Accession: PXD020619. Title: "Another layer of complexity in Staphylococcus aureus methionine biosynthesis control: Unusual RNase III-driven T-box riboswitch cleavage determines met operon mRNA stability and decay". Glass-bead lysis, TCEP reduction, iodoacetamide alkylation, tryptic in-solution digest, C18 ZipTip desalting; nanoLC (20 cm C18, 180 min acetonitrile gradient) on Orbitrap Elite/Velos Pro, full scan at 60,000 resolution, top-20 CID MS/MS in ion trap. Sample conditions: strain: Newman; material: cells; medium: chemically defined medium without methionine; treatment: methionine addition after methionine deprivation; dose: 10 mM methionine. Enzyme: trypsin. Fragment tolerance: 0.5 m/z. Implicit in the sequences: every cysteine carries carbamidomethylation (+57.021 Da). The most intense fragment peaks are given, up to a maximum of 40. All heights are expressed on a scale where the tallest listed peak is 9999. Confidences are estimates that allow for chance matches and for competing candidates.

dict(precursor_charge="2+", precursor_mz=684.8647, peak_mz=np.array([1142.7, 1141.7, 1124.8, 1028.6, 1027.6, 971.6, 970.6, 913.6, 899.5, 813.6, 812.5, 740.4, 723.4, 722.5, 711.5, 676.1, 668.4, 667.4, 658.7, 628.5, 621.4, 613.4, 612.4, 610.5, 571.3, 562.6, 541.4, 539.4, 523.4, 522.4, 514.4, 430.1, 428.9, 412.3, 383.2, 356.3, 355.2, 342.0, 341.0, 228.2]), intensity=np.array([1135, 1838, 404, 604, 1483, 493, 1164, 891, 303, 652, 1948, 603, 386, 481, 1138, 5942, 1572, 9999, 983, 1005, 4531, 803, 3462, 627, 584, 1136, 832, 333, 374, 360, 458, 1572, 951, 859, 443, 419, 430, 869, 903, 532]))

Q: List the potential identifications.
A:
1. INNGGTTVAEGTVK[+8.0142]: 0.99

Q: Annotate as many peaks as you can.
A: 355.2 = y3, 412.3 = y4, 541.4 = y5, 612.4 = y6, 711.5 = y7, 812.5 = y8, 913.6 = y9, 970.6 = y10, 1027.6 = y11, 514.4 = y11^2+, 1141.7 = y12, 571.3 = y12^2+, 628.5 = y13^2+, 228.2 = b2, 523.4 = y5-H2O, 1124.8 = y12-NH3, 562.6 = y12-H2O^2+, 539.4 = b6-H2O, 740.4 = b8-NH3, 676.1 = prec-H2O^2+, 613.4 = y6 isotope, 813.6 = y8 isotope, 971.6 = y10 isotope, 1028.6 = y11 isotope, 1142.7 = y12 isotope

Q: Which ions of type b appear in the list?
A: b2.

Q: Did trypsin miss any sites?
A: There are none.